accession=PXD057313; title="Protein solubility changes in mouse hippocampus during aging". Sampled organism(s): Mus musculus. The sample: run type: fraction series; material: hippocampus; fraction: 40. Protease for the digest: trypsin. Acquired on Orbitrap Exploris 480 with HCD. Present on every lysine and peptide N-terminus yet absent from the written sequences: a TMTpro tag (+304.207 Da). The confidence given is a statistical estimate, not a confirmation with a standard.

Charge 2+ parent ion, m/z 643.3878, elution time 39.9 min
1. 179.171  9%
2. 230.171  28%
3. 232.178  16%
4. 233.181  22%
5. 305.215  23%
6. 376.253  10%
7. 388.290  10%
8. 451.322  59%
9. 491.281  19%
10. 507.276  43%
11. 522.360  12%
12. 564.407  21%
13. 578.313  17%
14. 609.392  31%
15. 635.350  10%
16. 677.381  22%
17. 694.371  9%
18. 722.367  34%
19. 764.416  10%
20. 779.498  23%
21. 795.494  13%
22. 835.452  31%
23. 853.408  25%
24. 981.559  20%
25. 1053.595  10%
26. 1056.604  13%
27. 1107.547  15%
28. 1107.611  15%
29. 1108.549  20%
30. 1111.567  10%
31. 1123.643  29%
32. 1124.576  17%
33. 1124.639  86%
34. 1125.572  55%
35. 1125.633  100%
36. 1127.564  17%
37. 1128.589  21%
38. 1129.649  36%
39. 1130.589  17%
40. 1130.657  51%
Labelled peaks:
- 305.215: cleaved tag
- 376.253: b1
- 451.322: y1
- 491.281: b2
- 522.360: y2
- 578.313: b3
- 609.392: y3
- 677.381: b4
- 764.416: b5
- 795.494: y5
- 835.452: b6
Best match: ADSVSAK, 99%
Modified residues: only the fixed ones
Elemental formula: C43[13C]14H98N10[15N]4O18
Error: +5.9 ppm
Cleavages seen: 6 of 6
Protein match: Treacle protein (Tcof1, O08784)
Organism: Mus musculus